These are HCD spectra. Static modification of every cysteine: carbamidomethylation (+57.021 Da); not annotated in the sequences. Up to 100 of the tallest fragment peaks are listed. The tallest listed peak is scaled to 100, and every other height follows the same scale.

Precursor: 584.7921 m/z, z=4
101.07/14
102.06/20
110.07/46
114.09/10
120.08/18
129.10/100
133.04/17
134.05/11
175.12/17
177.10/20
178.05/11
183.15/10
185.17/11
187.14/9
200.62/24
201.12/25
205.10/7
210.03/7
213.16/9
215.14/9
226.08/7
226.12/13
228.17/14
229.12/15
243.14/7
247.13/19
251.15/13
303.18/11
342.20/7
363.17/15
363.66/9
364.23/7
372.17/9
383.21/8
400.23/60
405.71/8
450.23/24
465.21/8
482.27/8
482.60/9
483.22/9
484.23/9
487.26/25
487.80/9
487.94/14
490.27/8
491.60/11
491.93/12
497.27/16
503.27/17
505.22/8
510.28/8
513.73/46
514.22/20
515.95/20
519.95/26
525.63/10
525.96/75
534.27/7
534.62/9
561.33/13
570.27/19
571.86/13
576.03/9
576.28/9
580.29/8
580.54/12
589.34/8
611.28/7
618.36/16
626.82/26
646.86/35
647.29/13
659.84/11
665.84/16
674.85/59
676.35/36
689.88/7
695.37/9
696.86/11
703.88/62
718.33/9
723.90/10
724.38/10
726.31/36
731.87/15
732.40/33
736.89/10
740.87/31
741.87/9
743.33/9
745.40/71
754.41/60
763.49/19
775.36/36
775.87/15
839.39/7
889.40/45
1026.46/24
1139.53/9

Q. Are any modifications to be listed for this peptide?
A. Modifications to report: none.

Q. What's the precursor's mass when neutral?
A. 2335.139 Da, which is the difference m/z − 1.00728 multiplied by 4.

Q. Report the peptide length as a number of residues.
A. It has 21 residues.

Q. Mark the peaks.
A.
400.23 y4
513.73 y10++
110.07 immonium H
889.40 y9
726.31 b6-NH3
676.35 y13++
775.36 y8
740.87 y14++
626.82 y12++
487.26 y5
200.62 y4++
1026.46 y10
102.06 immonium E
177.10 b3-H2O++
570.27 y11++
175.12 y1
133.04 immonium C(cam)
363.17 b6-H2O++
101.07 a1
226.12 int(PGA)
647.29 y6
580.54 prec-NH3++++
303.18 y3
724.38 b12++
743.33 b6
372.17 b6++
483.22 b4-NH3
484.23 b8-H2O++
1139.53 y11
363.66 b6-NH3++
718.33 y7
580.29 prec-H2O++++
383.21 y4-NH3
505.22 y10-NH3++
611.28 b5-NH3
839.39 b7-NH3
226.08 b2-NH3
342.20 int(LEV)
364.23 int(ILH)

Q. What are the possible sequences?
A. QNKEQDLEVILHNGACSPGAR, almost certain, 99%

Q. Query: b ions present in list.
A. b6 and b12.